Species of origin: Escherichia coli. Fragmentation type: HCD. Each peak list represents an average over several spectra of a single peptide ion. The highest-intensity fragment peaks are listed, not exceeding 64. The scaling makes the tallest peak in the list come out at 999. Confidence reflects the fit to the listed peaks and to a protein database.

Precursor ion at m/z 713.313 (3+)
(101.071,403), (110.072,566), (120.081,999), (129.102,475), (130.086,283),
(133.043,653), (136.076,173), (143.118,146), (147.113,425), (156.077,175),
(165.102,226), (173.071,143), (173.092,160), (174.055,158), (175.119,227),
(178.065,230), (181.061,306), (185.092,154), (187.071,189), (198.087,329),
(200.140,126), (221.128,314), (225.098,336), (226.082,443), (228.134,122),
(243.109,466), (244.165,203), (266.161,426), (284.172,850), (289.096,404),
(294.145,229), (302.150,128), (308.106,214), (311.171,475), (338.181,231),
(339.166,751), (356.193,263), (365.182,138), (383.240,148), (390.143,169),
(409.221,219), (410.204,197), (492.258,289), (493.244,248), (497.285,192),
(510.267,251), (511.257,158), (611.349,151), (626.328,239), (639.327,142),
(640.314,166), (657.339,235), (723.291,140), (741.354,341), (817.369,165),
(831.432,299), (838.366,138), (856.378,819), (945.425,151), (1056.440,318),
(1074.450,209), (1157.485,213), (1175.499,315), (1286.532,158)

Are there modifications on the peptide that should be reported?
Yes, list carbamidomethylation on C7 and dioxidation on W10.

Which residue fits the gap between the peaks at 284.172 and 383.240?
The match is valine (V): gap 99.068, residue mass 99.068.

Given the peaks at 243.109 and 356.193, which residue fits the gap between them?
A gap of 113.084 fits leucine or isoleucine (L/I), residue mass 113.084.

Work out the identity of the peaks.
y1 = 147.113 | y2 = 284.172 | y3 = 383.240 | y4 = 497.285 | y5 = 626.328 | y6 = 741.354 | y7 = 856.378 | y8 = 1074.450 | y9 = 1175.499 | b2 = 243.109 | b3 = 356.193 | y1-H2O = 129.102 | y1-NH3 = 130.086 | y2-H2O = 266.161 | y7-H2O = 838.366 | y8-H2O = 1056.440 | y9-H2O = 1157.485 | y10-NH3 = 1286.532 | y11-H2O++ = 723.291 | b2-H2O = 225.098 | b2-NH3 = 226.082 | b3-H2O = 338.181 | b3-NH3 = 339.166 | b4-H2O = 409.221 | b4-NH3 = 410.204 | b5-H2O = 510.267 | b5-NH3 = 511.257 | b6-H2O = 657.339 | b7-H2O = 817.369 | b8-H2O = 945.425 | a1 = 101.071 | internal AT = 173.092 | internal NL-CO = 200.140 | internal NL = 228.134 | internal C(cam)Q = 289.096 | internal FC(cam) = 308.106 | internal C(cam)QT = 390.143 | imm(H) = 110.072 | imm(F) = 120.081 | imm(C(cam)) = 133.043

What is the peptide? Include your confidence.
QNLATFC(cam)QTW(diox)DDENVHK (confidence 0.99)

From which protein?
Glutamate decarboxylase alpha (gadA, P69908), residues 58 to 74 (other genes whose proteins hold it: 1).

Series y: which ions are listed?
y1, y2, y3, y4, y5, y6, y7, y8 and y9.